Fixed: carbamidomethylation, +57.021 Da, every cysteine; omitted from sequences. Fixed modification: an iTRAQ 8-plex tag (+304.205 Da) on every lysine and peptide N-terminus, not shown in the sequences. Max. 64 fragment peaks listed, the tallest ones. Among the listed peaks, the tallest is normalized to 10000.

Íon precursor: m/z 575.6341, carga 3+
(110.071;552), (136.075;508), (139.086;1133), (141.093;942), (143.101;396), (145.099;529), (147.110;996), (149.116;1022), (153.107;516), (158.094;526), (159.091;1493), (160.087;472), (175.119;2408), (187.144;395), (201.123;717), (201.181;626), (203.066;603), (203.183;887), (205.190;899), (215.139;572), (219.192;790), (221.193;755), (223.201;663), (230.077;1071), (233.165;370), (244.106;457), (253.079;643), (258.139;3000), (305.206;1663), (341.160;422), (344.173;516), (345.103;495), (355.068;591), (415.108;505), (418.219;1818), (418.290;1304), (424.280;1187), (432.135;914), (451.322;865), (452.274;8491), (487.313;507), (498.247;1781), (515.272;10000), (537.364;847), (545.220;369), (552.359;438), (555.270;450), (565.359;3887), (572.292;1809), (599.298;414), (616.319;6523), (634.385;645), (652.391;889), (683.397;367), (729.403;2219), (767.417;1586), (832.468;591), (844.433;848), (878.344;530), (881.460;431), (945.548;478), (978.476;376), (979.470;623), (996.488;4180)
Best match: FLSDNDITPGWR
Probability: 0.99
Alternative assignments: none found
Modified residues: only the fixed ones | Calculated mass: 1723.8836 Da | Precursor error: -1.8 ppm | Intensity explained: 72% | Bond coverage: 10 of 11 | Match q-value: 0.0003 | Stretches of unproven order: G10-W11
Peaks accounted for:
  158.09 y1-NH3
  159.09 imm. W
  175.12 y1
  187.14 internal IT-CO
  201.12 internal LS
  203.07 internal SD
  215.14 internal IT
  230.08 internal DN
  244.11 internal GW
  258.14 y4^2
  341.16 internal PGW
  344.17 y2-NH3
  345.10 internal DND
  418.22 y3
  424.28 a1
  432.14 internal SDND
  452.27 b1
  498.25 y4-NH3
  515.27 y4
  537.36 a2
  565.36 b2
  599.30 y5-NH3
  616.32 y5
  634.39 b3-H2O
  652.39 b3
  729.40 y6
  767.42 b4
  844.43 y7
  881.46 b5
  978.48 b6-H2O
  979.47 b6-NH3
  996.49 b6

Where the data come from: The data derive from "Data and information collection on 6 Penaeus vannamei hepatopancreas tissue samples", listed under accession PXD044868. Biological source: Penaeus vannamei. Experimental condition: material: hepatopancreas; treatment: white spot syndrome virus infection; time: 12 h post infection. Digestion of the proteins employed trypsin. The spectra were recorded on Q Exactive HF.